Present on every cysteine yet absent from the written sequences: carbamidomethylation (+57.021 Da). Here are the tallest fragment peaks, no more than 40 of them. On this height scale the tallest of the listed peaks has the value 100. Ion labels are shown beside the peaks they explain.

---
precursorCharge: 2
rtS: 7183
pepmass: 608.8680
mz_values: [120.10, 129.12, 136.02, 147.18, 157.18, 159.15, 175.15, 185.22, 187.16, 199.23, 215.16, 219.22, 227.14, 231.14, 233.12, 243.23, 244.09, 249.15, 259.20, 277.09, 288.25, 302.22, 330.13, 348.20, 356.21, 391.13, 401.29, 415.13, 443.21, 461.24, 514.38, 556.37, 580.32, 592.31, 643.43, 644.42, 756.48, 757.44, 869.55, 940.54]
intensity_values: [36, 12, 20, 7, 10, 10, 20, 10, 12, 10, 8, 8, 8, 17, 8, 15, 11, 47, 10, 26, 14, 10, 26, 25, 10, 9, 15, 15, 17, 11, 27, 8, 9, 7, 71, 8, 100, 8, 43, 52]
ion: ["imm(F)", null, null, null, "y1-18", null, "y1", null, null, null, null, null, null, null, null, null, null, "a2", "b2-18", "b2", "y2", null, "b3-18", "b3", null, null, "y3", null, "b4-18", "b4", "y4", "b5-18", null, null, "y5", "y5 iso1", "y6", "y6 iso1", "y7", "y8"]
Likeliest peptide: EFALLELLLR (confidence 99%)
Mods: none
Calculated monoisotopic mass: 1215.7227 Da
Share of listed intensity explained: 73%
Cleavages seen: 8 of 9
Residues the ladder does not order: E1-F2

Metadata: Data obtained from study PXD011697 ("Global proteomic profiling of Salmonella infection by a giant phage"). The material is from Salmonella phage SPN3US. Proteins were digested with trypsin. Acquired on Orbitrap Fusion Lumos. The fragment scans are low resolution (about ±0.5 m/z).